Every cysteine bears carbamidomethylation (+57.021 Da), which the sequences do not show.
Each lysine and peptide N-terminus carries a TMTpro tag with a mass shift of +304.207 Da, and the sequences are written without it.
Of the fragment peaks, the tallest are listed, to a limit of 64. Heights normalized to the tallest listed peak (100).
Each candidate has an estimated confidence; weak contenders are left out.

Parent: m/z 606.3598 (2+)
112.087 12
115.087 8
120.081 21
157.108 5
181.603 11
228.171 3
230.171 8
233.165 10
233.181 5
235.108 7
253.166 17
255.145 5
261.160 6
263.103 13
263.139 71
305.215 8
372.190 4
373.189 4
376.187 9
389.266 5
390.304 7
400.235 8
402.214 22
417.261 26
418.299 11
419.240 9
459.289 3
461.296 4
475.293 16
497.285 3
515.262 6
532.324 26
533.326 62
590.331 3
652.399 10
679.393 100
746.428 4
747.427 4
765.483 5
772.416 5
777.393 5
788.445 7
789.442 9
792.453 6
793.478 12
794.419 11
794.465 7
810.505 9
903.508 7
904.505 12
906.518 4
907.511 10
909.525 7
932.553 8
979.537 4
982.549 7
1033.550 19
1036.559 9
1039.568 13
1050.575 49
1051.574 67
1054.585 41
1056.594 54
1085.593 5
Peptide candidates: {"LDFLRPF": 0.98}
Chemical formula: C53[13C]7H91N11[15N]2O13 | Cleavages seen: 5 of 6 | Observed mass: 1210.705 Da | Residues the ladder does not order: P6-F7
Identified fragments:
679.393  y5
263.139  y2
533.326  b2
532.324  y4
417.261  int FLR
402.214  y3-17
120.081  F immonium
475.293  b5(2+)
263.103  int DF
112.087  R-17 immonium
793.478  b4
418.299  b1
794.419  y6
652.399  a3
233.165  int FL-28
419.240  y3
376.187  int DFL
305.215  cleaved tag
932.553  b5-17
390.304  a1
235.108  int DF-28
261.160  int FL
777.393  y6-17
765.483  a4

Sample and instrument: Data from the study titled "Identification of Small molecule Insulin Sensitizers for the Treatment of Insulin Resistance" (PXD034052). Sample origin: Mus musculus. Sample conditions: multiplex: pooled TMTpro-16plex channels of mixed experimental conditions. The protein sample was treated with trypsin for digestion. Acquisition: HCD on Orbitrap Eclipse.